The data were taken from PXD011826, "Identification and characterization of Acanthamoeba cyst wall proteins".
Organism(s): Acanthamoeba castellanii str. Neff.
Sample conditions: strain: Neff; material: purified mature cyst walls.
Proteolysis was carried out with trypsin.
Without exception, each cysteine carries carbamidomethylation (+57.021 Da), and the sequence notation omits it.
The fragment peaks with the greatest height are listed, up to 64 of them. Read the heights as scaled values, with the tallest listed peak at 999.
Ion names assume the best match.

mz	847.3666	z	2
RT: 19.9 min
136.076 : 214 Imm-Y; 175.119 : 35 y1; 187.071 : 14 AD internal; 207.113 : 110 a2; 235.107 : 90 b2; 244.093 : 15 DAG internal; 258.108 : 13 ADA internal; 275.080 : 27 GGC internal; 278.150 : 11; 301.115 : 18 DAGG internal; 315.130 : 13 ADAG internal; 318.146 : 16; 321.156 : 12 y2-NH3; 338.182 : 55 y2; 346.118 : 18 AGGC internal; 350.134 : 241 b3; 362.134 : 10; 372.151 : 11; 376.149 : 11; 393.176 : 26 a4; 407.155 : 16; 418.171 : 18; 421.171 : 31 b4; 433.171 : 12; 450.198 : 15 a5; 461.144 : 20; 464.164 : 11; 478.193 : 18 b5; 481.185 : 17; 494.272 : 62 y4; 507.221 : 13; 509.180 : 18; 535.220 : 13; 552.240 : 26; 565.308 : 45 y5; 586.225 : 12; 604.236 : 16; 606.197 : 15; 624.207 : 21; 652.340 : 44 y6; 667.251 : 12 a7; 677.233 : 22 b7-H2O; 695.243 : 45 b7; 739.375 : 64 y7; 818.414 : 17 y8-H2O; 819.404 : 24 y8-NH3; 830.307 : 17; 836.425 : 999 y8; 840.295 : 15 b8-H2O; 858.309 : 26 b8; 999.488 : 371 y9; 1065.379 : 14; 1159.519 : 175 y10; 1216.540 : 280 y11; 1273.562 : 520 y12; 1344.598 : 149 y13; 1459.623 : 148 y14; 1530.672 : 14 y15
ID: YADAGGCYPSSAGVYR
Confidence in the match: 99%
Modifications: only the fixed ones; Error: -0.9 ppm; Backbone bonds with an ion: 14 of 15; Species: Acanthamoeba castellanii; Termini: one end was not made by the enzyme; Order not shown by the fragments: G13-V14